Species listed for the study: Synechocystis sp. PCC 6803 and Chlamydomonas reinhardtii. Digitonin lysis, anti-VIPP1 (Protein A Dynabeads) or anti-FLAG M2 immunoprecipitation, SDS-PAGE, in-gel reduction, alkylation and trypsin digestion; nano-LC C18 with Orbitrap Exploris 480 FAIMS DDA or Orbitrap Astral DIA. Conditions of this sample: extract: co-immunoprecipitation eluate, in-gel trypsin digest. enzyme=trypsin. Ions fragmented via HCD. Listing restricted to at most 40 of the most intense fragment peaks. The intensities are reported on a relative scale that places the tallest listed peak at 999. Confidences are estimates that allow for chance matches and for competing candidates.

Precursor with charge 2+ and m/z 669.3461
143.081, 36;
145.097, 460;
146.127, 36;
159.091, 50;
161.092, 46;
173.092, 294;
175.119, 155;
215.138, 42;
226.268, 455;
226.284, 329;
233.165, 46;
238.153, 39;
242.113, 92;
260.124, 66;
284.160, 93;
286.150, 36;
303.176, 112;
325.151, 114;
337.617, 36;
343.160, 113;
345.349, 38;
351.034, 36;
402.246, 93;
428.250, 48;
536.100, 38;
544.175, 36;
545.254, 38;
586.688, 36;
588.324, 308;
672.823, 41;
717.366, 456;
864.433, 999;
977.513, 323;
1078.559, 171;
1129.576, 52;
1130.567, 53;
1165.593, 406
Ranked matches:
1. TASTLFEWVQR, probability 99%
Modifications: none
Molecular formula: C61H92N16O18
Precursor mass error: +0.1 ppm
Share of listed intensity explained: 72%
Cleavages seen: 9 of 10
Measured neutral mass: 1336.678 Da
Order not fixed by the main ion series: T1-A2
Peak assignments: [(175.119, "y1 +R"), (303.176, "y2 +Q"), (402.246, "y3 +V"), (588.324, "y4 +W"), (717.366, "y5 +E"), (864.433, "y6 +F"), (977.513, "y7 +L"), (1078.559, "y8 +T"), (1165.593, "y9 +S"), (173.092, "b2 +TA"), (260.124, "b3 +S"), (286.150, "y2-NH3"), (242.113, "b3-H2O"), (343.160, "b4-H2O"), (145.097, "a2"), (215.138, "internal TL"), (159.091, "Imm-W")]